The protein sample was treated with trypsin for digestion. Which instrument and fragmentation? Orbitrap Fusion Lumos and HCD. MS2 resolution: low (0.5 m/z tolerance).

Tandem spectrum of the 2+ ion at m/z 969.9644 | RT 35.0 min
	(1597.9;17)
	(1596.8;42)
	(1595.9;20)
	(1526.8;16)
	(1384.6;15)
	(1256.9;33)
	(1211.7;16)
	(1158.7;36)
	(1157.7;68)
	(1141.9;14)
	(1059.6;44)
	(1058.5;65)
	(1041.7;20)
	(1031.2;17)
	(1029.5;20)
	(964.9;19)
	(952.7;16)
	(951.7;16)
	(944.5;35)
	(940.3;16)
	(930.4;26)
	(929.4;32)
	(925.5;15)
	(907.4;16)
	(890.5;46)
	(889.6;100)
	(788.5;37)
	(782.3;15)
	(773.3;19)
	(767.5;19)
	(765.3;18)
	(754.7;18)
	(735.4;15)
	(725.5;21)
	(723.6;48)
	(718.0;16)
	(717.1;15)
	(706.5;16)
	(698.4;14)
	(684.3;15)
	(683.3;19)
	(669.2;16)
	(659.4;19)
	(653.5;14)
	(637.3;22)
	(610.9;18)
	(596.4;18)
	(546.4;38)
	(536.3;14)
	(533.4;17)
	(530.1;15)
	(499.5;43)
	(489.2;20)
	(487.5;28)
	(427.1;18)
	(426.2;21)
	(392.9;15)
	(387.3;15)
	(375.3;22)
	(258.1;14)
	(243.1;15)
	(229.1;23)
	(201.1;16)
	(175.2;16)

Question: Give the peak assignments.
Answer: 175.2 [y1], 375.3 [y3], 489.2 [y5], 546.4 [y6], 659.4 [y7], 788.5 [y8], 944.5 [y10], 1058.5 [y11], 530.1 [y11++], 1157.7 [y12], 1256.9 [y13], 258.1 [b3], 536.3 [b5], 683.3 [b6], 782.3 [b7], 1059.6 [y11 M+1], 1158.7 [y12 M+1]

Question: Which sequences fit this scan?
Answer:
  ADAYDM[Oxidation]VVNGVELGGGSIR (99%)